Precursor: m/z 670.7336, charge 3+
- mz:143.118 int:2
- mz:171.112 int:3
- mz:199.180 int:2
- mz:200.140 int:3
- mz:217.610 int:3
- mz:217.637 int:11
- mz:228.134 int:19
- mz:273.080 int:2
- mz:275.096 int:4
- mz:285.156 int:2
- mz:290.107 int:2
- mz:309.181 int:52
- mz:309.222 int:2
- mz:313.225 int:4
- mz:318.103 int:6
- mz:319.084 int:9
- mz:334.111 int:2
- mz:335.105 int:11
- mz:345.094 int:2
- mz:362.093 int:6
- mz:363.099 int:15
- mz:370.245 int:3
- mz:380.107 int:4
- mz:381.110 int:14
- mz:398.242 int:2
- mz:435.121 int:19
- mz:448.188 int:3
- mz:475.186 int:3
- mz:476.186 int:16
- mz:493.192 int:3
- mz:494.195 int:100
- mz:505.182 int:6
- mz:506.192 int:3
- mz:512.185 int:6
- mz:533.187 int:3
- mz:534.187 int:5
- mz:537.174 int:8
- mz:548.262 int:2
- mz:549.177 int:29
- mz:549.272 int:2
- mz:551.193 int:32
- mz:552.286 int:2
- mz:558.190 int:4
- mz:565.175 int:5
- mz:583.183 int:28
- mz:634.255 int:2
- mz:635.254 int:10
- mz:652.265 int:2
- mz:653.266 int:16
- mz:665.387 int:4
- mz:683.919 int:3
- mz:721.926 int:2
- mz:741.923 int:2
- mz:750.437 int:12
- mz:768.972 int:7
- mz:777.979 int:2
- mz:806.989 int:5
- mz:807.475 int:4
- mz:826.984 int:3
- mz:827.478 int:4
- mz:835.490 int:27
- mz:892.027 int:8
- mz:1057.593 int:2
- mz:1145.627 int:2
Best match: GGLIGLGIALAKNRKTANKD [0.90]
PTMs: none
Mass error: +2.2 ppm
Backbone bonds with an ion: 8 of 19
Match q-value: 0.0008
Protein: Mitochondrial fission 1 protein (HERILL_LOCUS8761, A0A7R8URZ2)
Organism: Hermetia illucens
Measured neutral mass: 2009.179 Da
Residues whose order the peaks leave open: G1-L3, A9-L10, A11-K15, T16-D20
Ions assigned:
200.140: a_3
228.134: b_3
370.245: a_5
398.242: b_5
548.262: y_5
665.387: y_12²⁺
721.926: y_13²⁺
741.923: y_14-NH3²⁺
750.437: y_14²⁺
806.989: y_15²⁺
826.984: y_16-NH3²⁺
835.490: y_16²⁺
892.027: y_17²⁺
1057.593: y_9-NH3
1145.627: y_10

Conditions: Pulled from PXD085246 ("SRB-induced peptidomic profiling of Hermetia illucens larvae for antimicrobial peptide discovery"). The sample analysed here came from Hermetia illucens. Experimental condition: material: whole larvae; time: fifth-instar larvae, 24 h after challenge; treatment: untreated control; extract: 8 M urea lysate, ultrafiltration filtrate (peptides). Note that the peptides were measured with no protease digestion. Fragmentation by HCD; spectra measured on Q Exactive HF-X.